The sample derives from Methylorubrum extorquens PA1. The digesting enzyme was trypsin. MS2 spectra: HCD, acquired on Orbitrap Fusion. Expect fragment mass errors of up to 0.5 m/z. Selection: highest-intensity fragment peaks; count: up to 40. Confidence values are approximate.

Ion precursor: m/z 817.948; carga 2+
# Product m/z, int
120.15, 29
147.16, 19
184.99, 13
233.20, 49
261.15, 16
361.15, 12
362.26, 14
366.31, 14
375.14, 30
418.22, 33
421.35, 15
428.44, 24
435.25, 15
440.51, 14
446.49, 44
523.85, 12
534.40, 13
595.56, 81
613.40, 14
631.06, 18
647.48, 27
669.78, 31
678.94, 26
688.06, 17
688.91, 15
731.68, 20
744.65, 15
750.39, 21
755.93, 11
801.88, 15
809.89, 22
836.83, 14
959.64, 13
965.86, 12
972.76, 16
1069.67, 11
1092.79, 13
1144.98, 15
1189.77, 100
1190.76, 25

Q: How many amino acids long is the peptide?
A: Length: 14 residues.

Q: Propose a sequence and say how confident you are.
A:
1. FLNAPSKDDIVFLR [0.99]

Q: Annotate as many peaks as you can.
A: 1189.77 [y(10)] | 595.56 [y(10)(2+)] | 233.20 [a(2)] | 446.49 [b(4)] | 418.22 [a(4) or y(3)-NH3] | 375.14 [b(3)] | 647.48 [y(5)] | 1190.76 [y(10) isotope] | 428.44 [b(4)-H2O or b(8)-H2O(2+)] | 631.06 [y(11)(2+)] | 688.06 [y(12)(2+)] | 261.15 [b(2)] | 744.65 [y(13)(2+)] | 435.25 [y(3)] | 613.40 [b(6)-NH3] | 534.40 [y(4)] | 1092.79 [y(9)]

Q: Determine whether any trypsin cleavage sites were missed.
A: Yes, 1; the enzyme did not cut after K7.